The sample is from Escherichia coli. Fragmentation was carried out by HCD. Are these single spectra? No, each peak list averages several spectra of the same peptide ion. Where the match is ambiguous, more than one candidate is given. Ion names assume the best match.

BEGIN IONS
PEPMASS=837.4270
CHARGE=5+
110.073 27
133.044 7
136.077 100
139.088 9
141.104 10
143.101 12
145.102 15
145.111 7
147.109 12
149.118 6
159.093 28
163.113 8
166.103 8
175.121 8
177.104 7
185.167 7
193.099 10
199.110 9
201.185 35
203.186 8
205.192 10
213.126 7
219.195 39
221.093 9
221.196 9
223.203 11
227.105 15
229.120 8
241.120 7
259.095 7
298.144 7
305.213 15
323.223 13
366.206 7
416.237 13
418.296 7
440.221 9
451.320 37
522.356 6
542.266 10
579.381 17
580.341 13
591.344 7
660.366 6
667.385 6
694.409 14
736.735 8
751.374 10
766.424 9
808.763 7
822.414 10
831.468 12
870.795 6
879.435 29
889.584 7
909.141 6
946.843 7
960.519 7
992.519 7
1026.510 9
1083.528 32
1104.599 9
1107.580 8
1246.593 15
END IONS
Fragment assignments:
451.320: y1 +K[iTRAQ8plex]
522.356: y2 +A
579.381: y3 +G
694.409: y4 +D
831.468: y5 +H
416.237: y5++
960.519: y6 +E
1107.580: y7 +F
667.385: y9++ +LL
1104.599: y14++
736.735: y14+++
808.763: y16+++ +SE
870.795: y18+++ +SV
909.141: y19+++ +D
591.344: b3 +[iTRAQ8plex]-QTG
751.374: b4 +C[Carbamidomethyl]
822.414: b5 +A
879.435: b6 +G
1026.510: b7 +F
1083.528: b8 +G
1246.593: b9 +Y
193.099: int. GY-CO
199.110: int. EP-CO
221.093: int. GY
227.105: int. EP
229.120: int. LD
110.073: Imm-H
133.044: Imm-C(cam)
136.077: Imm-Y
305.213: whole tag
Potential peptides:
1. [iTRAQ8plex]-QTGC[Carbamidomethyl]AGFGYVLDSVSEPDK[iTRAQ8plex]DDLLFEHDGAK[iTRAQ8plex]: near certain
Calculated mass: 4182.0984 Da
Backbone bonds with an ion: 19 of 29
Protein: Iron-sulfur cluster assembly protein SufA (sufA, P77667)
Organism: Escherichia coli